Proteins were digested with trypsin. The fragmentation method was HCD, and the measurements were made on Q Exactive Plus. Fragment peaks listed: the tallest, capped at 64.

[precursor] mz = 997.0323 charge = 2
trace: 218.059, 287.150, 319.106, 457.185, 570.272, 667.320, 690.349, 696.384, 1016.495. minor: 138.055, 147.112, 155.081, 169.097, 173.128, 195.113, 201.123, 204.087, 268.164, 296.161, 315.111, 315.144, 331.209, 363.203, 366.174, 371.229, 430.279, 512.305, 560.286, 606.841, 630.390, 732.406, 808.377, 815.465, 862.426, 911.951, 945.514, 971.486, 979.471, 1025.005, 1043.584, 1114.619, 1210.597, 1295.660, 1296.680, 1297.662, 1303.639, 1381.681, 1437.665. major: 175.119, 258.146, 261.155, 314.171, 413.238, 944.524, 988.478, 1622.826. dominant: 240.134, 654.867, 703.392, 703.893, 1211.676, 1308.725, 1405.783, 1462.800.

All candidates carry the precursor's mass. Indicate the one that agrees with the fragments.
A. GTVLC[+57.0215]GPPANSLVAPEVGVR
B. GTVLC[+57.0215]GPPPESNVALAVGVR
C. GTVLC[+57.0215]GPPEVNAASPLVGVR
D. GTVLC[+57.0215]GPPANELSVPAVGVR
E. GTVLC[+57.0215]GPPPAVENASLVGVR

Candidate E: GTVLC[+57.0215]GPPPAVENASLVGVR. Matching b and y ions: 12 for A, 13 for B, 12 for C, 12 for D and 17 for E.

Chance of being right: 99%
Ion assignments: 175.119 [y1 +R]; 331.209 [y3 +GV]; 430.279 [y4 +V]; 630.390 [y6 +SL]; 815.465 [y8 +NA]; 944.524 [y9 +E]; 1043.584 [y10 +V]; 1114.619 [y11 +A]; 1211.676 [y12 +P]; 1308.725 [y13 +P]; 654.867 [y13 2+]; 1405.783 [y14 +P]; 703.392 [y14 2+]; 1462.800 [y15 +G]; 1622.826 [y16 +C[+57.0215]]; 258.146 [b3 +GTV]; 371.229 [b4 +L]; 240.134 [b3-H2O]; 570.272 [b6-H2O]; 667.320 [b7-H2O]; 155.081 [int. GP]; 169.097 [int. PA]; 173.128 [int. TV-CO]; 195.113 [int. PP]; 201.123 [int. TV]; 218.059 [int. C[+57.0215]G]; 268.164 [int. PAV]; 315.111 [int. C[+57.0215]GP]; 363.203 [int. PPPA]; 703.893 [y14 2+ M+1]